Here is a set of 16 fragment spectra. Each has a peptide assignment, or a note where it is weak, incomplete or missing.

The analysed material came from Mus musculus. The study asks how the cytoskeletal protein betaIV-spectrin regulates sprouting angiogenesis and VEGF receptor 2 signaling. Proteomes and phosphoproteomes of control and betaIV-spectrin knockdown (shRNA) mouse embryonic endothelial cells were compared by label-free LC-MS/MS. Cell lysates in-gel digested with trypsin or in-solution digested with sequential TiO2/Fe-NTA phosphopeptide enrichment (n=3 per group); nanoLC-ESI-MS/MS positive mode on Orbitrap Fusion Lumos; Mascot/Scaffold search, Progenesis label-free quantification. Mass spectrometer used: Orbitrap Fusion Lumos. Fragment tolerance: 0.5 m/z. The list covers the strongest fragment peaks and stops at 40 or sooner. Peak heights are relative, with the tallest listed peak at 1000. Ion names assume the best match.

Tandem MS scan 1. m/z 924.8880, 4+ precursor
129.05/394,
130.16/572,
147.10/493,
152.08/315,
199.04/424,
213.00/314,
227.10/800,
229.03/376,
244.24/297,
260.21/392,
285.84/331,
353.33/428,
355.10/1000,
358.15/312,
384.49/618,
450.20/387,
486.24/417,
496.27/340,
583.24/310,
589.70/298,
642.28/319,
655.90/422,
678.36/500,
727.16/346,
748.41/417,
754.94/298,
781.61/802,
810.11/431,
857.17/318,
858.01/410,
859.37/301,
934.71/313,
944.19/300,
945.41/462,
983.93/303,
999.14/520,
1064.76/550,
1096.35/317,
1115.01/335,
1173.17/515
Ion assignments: none
Proposed sequence: no peptide assigned

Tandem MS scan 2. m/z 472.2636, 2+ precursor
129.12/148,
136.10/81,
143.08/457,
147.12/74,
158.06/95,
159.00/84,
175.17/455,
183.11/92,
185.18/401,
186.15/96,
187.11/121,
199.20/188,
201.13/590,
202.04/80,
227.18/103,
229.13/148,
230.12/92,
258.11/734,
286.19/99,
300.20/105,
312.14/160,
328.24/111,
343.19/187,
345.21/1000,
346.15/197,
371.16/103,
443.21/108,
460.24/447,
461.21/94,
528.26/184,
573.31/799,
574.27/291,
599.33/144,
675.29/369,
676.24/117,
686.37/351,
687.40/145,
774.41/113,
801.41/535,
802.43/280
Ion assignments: none
Proposed sequence: none found

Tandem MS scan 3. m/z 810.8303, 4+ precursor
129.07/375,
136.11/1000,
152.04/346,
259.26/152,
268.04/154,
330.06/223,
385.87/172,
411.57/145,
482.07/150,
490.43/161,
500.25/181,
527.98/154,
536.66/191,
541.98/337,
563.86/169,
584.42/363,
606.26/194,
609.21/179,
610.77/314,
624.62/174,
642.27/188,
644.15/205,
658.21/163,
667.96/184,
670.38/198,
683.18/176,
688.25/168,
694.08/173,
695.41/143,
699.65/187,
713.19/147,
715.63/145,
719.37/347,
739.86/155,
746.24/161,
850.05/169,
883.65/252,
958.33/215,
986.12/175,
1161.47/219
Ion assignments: none
Proposed sequence: no reliable match

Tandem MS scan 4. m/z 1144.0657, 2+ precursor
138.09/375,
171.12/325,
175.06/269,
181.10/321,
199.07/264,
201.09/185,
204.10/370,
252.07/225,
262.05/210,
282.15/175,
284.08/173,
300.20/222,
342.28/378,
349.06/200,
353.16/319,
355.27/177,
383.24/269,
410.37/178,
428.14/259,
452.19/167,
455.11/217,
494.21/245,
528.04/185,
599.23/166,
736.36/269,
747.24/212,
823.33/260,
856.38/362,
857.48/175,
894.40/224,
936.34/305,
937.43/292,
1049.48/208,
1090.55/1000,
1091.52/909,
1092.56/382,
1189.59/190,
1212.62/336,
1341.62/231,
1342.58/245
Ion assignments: none
Proposed sequence: unidentified

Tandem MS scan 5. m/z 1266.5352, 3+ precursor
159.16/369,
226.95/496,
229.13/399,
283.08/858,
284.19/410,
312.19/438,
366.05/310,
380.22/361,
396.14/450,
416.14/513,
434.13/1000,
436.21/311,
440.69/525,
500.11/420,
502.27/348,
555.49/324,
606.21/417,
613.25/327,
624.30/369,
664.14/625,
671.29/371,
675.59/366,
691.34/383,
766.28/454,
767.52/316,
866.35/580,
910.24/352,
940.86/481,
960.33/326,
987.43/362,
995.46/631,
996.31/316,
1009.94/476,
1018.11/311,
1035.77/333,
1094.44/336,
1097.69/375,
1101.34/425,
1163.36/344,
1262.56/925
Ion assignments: none
Proposed sequence: no reliable match

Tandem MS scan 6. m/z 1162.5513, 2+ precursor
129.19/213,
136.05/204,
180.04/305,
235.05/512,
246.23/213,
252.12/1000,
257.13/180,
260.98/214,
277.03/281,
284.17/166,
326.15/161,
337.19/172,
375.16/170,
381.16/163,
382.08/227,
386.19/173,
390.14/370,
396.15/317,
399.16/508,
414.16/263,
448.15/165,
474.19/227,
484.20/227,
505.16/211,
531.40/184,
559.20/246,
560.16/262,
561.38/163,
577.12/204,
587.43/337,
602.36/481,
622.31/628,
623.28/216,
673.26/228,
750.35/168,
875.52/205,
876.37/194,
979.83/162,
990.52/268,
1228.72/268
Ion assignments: none
Proposed sequence: no peptide assigned

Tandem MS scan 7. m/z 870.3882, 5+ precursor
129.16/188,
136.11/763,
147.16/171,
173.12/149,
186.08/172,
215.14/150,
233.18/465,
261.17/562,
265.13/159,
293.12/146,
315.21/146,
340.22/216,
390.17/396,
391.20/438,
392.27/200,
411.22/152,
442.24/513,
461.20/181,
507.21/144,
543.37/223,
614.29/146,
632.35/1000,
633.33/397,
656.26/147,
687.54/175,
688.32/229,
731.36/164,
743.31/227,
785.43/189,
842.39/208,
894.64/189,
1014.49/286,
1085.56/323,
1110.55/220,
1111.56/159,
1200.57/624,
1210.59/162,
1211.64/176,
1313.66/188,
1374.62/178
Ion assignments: none
Proposed sequence: not identified

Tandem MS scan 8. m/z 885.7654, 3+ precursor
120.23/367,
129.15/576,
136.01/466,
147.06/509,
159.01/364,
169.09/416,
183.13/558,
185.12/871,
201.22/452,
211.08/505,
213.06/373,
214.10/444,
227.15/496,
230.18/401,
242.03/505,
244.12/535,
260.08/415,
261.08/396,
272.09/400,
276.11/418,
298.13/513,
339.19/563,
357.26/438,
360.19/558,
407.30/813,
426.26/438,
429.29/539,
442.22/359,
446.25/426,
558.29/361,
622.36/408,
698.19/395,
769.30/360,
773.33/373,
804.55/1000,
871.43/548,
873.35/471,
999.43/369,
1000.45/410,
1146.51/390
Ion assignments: none
Proposed sequence: unassigned

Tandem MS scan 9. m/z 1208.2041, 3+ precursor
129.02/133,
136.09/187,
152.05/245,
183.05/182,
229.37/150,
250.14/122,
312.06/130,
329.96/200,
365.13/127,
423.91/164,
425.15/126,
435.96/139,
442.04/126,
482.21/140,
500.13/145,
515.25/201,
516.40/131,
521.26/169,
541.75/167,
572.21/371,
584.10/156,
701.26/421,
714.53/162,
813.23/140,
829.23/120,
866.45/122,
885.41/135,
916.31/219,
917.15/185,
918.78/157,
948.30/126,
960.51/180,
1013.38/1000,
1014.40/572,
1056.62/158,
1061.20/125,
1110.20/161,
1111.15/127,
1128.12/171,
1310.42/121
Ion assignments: none
Proposed sequence: no confident match

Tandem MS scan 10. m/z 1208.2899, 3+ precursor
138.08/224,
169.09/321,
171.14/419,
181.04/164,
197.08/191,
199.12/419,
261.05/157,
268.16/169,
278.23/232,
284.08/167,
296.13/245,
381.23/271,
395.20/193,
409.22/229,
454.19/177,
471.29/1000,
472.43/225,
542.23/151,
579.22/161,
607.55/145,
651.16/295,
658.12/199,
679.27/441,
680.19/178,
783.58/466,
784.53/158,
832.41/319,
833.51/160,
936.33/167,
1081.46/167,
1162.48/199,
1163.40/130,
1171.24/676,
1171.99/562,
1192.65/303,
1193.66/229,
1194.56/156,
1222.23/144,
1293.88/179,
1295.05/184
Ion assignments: none
Proposed sequence: unassigned

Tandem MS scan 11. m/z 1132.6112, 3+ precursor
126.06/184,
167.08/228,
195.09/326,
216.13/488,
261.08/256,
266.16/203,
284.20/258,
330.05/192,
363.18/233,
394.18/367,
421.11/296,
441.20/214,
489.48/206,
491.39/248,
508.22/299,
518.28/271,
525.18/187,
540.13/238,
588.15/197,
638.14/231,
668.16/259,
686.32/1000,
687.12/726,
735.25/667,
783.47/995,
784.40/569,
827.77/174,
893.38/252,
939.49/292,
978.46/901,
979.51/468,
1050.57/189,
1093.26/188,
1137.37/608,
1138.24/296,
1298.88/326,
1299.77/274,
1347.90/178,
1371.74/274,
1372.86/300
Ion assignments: none
Proposed sequence: unassigned

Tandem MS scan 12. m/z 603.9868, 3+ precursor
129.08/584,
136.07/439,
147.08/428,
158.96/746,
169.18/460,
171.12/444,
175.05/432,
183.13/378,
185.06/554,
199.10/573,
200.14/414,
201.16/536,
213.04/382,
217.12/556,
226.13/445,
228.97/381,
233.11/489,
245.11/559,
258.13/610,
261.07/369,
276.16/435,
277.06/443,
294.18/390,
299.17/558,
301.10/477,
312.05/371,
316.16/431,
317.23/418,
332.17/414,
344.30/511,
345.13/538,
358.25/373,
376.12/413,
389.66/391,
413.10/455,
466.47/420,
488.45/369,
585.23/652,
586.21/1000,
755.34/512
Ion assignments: none
Proposed sequence: no confident match

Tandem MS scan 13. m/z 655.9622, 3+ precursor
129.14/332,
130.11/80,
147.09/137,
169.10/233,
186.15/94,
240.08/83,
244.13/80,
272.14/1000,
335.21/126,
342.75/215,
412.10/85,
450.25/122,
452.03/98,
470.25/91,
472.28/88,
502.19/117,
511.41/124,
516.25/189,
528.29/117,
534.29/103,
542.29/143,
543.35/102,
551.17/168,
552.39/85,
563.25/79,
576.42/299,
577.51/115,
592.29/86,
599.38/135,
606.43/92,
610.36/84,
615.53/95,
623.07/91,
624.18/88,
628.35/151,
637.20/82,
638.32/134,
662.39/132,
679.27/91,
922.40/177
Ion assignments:
| m/z | ion |
|---|---|
| 129.14 | y1-H2O |
| 147.09 | y1 |
| 240.08 | b2-H2O |
| 335.21 | y3 |
| 450.25 | y4 |
| 516.25 | b4-H2O |
| 534.29 | b4 or y5-NH3 |
| 551.17 | y5 |
| 679.27 | y6 |
| 922.40 | y8 |
Proposed sequence: EKEM(+15.99)PVEGQDQQTDSTK (confidence 99%)
Calculated mass: 1964.8633 Da
Precursor error: +0.7 ppm

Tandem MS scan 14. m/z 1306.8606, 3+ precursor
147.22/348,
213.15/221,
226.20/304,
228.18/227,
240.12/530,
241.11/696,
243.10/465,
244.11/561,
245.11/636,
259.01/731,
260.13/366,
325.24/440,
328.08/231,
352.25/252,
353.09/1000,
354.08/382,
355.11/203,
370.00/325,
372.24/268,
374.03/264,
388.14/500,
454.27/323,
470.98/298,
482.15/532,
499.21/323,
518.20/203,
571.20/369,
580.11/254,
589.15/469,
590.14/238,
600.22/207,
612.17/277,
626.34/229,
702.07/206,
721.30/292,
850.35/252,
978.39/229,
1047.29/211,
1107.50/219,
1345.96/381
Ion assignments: none
Proposed sequence: not identified

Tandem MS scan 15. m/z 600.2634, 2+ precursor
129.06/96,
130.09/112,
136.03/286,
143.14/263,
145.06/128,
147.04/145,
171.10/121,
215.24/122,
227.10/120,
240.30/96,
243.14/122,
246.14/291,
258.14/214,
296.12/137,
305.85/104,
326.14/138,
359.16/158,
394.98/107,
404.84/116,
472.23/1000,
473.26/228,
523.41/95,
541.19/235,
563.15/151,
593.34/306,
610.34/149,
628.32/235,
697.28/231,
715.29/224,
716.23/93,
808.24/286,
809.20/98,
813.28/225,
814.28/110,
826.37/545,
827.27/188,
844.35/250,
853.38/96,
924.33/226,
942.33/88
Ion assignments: none
Proposed sequence: unassigned

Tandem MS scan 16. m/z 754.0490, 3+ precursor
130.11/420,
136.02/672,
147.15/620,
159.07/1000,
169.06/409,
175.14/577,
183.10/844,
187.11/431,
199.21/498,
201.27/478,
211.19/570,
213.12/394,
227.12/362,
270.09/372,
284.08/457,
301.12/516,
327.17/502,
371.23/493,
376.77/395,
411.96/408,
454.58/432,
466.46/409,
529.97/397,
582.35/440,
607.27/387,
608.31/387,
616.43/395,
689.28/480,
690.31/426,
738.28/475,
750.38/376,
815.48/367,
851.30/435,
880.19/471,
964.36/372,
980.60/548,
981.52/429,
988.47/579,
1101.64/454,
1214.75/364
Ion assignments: none
Proposed sequence: no confident match